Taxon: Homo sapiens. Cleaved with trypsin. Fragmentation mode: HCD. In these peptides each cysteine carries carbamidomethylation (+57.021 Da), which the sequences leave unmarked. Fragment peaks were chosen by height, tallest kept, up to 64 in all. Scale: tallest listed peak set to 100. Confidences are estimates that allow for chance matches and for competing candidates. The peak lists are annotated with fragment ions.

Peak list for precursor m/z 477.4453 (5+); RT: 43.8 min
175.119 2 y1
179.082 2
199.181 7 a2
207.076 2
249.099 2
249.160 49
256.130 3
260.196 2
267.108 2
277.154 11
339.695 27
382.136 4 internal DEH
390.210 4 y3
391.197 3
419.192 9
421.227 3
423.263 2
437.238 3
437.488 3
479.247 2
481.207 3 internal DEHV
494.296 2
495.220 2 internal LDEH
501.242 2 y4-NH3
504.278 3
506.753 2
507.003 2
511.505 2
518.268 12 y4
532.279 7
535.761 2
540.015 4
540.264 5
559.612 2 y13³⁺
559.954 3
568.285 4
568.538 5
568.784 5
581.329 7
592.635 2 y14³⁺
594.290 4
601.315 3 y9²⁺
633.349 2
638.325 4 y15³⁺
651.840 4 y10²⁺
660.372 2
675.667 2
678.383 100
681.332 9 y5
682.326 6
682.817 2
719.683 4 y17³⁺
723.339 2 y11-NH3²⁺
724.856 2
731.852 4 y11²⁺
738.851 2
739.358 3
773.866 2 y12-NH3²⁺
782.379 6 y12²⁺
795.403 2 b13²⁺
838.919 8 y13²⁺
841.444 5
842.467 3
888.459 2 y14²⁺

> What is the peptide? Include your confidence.
LLDEHVLTCTNRHLYQNTR
ID confidence: 99%
Other possibilities: nothing close
Likely interfering peptide: IYPSAYIK/2 at m/z 477.77, with y2 260.196 | b2 277.154 | y3 423.263 | y4 494.296 | b5 532.279 | y5 581.329 | y6 678.383 | y7 841.444